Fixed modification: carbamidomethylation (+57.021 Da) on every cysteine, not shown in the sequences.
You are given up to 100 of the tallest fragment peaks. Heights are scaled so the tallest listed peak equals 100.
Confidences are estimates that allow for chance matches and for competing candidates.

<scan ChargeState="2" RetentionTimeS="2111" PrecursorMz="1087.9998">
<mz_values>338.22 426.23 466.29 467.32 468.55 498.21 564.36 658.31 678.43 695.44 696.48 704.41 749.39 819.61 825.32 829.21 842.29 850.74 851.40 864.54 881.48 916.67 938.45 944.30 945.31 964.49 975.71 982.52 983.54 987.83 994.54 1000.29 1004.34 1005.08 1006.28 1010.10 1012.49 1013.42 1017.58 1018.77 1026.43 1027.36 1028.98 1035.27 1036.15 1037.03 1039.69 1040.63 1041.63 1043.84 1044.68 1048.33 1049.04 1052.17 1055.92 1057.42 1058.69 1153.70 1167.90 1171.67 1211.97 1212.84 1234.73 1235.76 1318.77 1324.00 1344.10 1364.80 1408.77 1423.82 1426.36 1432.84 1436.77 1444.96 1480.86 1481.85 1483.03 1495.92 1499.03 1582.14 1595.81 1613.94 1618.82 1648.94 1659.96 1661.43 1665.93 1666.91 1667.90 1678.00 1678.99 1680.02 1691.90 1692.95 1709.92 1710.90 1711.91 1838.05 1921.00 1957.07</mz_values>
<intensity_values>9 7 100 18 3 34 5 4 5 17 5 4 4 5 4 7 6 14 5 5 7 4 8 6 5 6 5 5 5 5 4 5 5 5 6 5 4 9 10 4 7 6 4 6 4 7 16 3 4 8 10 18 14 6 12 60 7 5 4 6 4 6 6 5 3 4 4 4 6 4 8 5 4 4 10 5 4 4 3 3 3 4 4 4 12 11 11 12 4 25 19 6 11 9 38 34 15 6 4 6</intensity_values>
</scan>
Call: not identified

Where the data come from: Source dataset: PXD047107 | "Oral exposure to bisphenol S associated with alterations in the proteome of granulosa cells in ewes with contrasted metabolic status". This sample is of Ovis aries origin. Sample details: strain: Ile-de-France; material: granulosa cells from preovulatory follicles; fraction: gel band 2. Proteins were proteolysed with trypsin. MS/MS acquired on LTQ Orbitrap Velos. Fragment m/z values are accurate only to about 0.5.